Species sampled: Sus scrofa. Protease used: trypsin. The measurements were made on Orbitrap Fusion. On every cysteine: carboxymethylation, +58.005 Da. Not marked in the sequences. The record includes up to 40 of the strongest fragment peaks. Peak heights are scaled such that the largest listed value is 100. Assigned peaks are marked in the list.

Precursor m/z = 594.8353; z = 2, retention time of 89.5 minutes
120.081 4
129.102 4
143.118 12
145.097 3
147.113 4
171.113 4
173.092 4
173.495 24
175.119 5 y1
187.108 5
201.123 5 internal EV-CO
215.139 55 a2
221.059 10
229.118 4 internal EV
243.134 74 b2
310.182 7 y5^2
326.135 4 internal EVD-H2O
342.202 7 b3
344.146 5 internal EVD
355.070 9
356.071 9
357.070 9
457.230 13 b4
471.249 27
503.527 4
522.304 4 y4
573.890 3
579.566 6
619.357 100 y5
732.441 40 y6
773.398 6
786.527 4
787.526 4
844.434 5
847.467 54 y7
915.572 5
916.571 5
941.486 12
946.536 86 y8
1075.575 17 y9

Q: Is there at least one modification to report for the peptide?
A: Negative.

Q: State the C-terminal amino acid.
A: Arginine (R)

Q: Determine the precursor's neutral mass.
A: It comes to 1187.656 Da, via (m/z − 1.00728) × 2.

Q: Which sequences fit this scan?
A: IEVDLPALYR
Probability: 99%
Competing matches: nothing close

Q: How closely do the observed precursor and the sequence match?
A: m/z (calc) = 594.8348; error = +0.9 ppm.

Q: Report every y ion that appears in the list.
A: y1, y4, y5, y6, y7, y8 and y9.